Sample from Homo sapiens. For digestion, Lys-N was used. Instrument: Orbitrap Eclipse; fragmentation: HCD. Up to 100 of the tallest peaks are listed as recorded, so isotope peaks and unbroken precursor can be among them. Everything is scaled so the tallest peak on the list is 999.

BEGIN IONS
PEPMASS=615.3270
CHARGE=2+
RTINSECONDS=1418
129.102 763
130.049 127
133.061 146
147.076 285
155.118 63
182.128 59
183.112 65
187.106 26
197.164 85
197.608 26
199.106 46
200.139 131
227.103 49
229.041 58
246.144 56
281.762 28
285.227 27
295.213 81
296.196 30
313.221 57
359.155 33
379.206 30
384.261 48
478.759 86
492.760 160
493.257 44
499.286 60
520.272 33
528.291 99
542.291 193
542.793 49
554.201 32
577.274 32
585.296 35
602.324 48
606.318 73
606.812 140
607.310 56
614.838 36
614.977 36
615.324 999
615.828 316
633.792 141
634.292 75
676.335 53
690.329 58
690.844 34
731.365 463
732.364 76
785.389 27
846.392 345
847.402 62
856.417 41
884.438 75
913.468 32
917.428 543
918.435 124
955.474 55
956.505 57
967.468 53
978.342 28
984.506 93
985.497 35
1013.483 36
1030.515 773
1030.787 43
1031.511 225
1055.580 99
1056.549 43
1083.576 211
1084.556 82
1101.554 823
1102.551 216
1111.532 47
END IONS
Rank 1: KALADEREAVQ (confidence 99%)
Mods: none | Formula: C51H88N16O19 | Monoisotopic mass: 1228.6412 Da | Precursor mass error: -1.4 ppm | Share of listed intensity explained: 73% | Backbone bonds with an ion: 9 of 10 | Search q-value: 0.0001 | Measured neutral mass: 1228.639 Da
Fragment ions:
130.049,y1-NH3
147.076,y1
182.128,b2-H2O
183.112,b2-NH3
200.139,b2
246.144,y2
285.227,a3
295.213,b3-H2O
296.196,b3-NH3
313.221,b3
384.261,b4
492.760,b9^2
493.257,b9^2 M+1
499.286,b5
542.291,b10^2
542.793,b10^2 M+1
585.296,y5-NH3
602.324,y5
606.318,prec-H2O^2
606.812,prec-NH3^2
607.310,prec-NH3^2 M+1
615.324,prec^2
615.828,prec^2 M+1
731.365,y6
732.364,y6 M+1
846.392,y7
847.402,y7 M+1
913.468,b8
917.428,y8
918.435,y8 M+1
984.506,b9
1013.483,y9-NH3
1030.515,y9
1031.511,y9 M+1
1055.580,a10
1083.576,b10
1101.554,y10
1102.551,y10 M+1